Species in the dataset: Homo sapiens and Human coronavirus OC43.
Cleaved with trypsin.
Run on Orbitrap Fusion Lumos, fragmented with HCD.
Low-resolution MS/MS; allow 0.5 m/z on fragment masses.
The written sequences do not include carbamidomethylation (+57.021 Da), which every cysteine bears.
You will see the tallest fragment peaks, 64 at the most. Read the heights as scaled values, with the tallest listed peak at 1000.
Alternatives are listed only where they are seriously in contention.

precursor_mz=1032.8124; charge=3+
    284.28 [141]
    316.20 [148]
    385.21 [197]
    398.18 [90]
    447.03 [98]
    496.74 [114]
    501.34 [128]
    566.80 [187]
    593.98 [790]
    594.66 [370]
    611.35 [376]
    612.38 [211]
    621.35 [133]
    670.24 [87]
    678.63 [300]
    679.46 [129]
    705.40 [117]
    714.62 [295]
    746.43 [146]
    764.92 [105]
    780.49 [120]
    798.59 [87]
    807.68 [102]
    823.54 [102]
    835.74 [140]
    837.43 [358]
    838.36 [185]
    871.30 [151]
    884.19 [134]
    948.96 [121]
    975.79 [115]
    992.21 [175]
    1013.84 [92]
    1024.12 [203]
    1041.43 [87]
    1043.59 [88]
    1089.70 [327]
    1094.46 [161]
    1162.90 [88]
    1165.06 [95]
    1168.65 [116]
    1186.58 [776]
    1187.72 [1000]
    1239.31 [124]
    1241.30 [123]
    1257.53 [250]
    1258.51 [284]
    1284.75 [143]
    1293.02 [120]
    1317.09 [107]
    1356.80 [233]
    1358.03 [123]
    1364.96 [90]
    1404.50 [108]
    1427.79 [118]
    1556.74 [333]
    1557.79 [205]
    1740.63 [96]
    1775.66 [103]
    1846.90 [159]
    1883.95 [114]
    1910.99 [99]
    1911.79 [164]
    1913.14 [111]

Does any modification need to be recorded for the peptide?
Yes, as follows: acetylation on the N-terminus and oxidation on M11.

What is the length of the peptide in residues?
Residues: 29.

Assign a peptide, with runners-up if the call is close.
[+42.0106]-VSRPEPEGEAM[+15.9949]DAELAVAPPGCSHLGSFK
Conf.: high, 99%

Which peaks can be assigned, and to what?
b3: 385.21
y9^2+: 496.74
y11^2+: 593.98
b5: 611.35
b11^2+: 621.35
y14-H2O^2+ or b13-H2O^2+: 705.40
y14^2+ or b13^2+: 714.62
y16^2+ or b15^2+: 835.74
b7: 837.43
b7 iso1: 838.36
y17^2+ or b16^2+: 871.30
y10: 1089.70
b10: 1094.46
y11-H2O: 1168.65
y11: 1186.58
y12: 1257.53
y13 or y26^2+: 1356.80
y14: 1427.79
b14: 1556.74
b14 iso1: 1557.79
b16 or y17: 1740.63
b18: 1910.99

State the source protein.
Ubiquitin carboxyl-terminal hydrolase 22 (USP22, Q9UPT9, Homo sapiens), residues 2 to 30.

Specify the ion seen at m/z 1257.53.
The ion y12 gives the peak at m/z 1257.53; it corresponds to the last 12 residues (APPGCSHLGSFK), charge 1+.